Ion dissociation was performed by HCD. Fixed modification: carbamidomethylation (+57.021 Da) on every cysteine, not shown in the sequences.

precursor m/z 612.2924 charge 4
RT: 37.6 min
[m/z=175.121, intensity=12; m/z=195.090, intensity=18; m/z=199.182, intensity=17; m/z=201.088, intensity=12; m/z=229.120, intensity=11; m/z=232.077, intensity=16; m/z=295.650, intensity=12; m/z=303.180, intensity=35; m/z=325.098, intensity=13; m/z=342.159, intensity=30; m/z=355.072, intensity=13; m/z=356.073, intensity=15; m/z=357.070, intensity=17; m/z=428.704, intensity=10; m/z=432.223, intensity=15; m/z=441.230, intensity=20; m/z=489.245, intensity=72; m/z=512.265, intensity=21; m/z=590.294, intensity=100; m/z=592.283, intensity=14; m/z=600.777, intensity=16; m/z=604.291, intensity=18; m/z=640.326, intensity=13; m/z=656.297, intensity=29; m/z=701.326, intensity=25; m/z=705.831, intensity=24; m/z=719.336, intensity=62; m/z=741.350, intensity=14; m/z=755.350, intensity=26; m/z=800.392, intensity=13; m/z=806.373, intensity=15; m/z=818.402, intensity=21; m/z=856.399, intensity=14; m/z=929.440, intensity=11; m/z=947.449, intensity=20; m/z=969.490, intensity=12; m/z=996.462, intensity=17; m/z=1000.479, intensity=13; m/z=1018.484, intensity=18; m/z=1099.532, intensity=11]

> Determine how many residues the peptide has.
Residue count: 21.

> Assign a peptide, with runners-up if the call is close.
HFVAQDTLECQVAEVETGEQR
Reliability: secure

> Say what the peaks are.
y1 at 175.12, int(AE) at 201.09, int(EV) at 229.12, y5++ at 295.65, y2 at 303.18, y3 at 432.22, y4 at 489.25, y5 at 590.29, b11-H2O++ at 656.30, y6-H2O at 701.33, b12-H2O++ at 705.83, y6 at 719.34, b13-H2O++ at 741.35, y7-H2O at 800.39, y7 at 818.40, y8-H2O at 929.44, y8 at 947.45, y17++ at 996.46, y9-H2O at 1000.48, y9 at 1018.48

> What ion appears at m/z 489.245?
The signal at m/z 489.245 corresponds to y4, namely the last 4 residues (GEQR), charge 1+.

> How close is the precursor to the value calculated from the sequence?
The m/z calculates to 612.2880, so the error is +7.1 ppm.

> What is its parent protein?
Sialidase-2 (NEU2, Q9Y3R4), residues 210 to 230.